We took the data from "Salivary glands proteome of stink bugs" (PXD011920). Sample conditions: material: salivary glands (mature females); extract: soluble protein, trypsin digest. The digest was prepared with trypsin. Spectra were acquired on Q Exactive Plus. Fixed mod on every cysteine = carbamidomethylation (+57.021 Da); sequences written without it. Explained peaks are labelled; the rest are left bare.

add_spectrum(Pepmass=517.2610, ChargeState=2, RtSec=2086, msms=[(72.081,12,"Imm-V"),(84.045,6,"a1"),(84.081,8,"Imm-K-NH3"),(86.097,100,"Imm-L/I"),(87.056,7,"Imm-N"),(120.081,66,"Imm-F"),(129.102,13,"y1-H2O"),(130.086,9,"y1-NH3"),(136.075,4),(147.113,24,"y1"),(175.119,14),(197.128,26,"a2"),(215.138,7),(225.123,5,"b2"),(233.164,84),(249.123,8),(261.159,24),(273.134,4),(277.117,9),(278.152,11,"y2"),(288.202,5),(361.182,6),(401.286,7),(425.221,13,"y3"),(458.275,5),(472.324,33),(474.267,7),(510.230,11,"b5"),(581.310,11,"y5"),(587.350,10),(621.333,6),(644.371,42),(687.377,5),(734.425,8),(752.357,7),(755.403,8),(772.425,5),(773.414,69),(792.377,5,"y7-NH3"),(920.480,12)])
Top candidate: (-17.03)-QINNGVFMK
ID confidence: 99%
Mods: cyclisation to pyroglutamate on the N-terminus; Monoisotopic mass: 1032.5063 Da; Error: +1.2 ppm; Bond coverage: 6 of 8; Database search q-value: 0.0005; Observed mass: 1032.507 Da; Order not shown by the fragments: Q1-I2